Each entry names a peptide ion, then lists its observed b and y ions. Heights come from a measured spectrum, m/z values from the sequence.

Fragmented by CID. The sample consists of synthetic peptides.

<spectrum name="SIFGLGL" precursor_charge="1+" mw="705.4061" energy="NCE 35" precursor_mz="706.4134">
<Mz>302.2074 359.2289 405.2133 506.2973 518.2973 575.3188</Mz>
<height>50 80 170 999 949 310</height>
<annotation>"y3" "y4" "b4" "y5" "b5" "b6"</annotation>
</spectrum>

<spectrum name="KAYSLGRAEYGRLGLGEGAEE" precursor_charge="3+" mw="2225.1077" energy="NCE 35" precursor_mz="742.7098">
<Mz>277.1030 405.1616 488.7642 534.2042 563.3188 570.2958 591.2256 598.8066 676.8571 725.8441 733.3992 761.9099 818.4519 832.4053 847.4785 888.9474 911.4839 932.4634 939.9947 975.5132 976.5211 1013.9951 1040.0345 1049.5137 1087.5378 1250.6012</Mz>
<height>20 10 40 10 20 20 20 20 30 30 30 20 70 130 50 70 220 210 90 450 230 669 480 999 10 20</height>
<annotation>"y2" "y4" "b9(2+)" "y5" "b5" "b10(2+)" "y6" "b11(2+)" "b12(2+)" "y14(2+)" "b13(2+)" "b14(2+)" "b15(2+)" "y16(2+)" "b8" "y17(2+)" "b17(2+)" "y18(2+)" "b18(2+)" "b19(2+)" "b9" "y19(2+)" "b20(2+)" "y20(2+)" "y11" "y12"</annotation>
</spectrum>

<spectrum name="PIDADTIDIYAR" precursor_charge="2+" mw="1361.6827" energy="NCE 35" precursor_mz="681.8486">
<Mz>211.1441 246.1561 326.1711 397.2082 409.2194 512.2351 522.3035 613.2828 637.3304 726.3668 750.4145 841.3938 851.4622 954.4778 966.4891 1037.5262 1117.5411 1152.5531 1265.6372</Mz>
<height>70 30 190 120 170 260 230 70 370 60 210 160 350 60 360 200 20 999 60</height>
<annotation>"b2" "y2" "b3" "b4" "y3" "b5" "y4" "b6" "y5" "b7" "y6" "b8" "y7" "b9" "y8" "y9" "b10" "y10" "y11"</annotation>
</spectrum>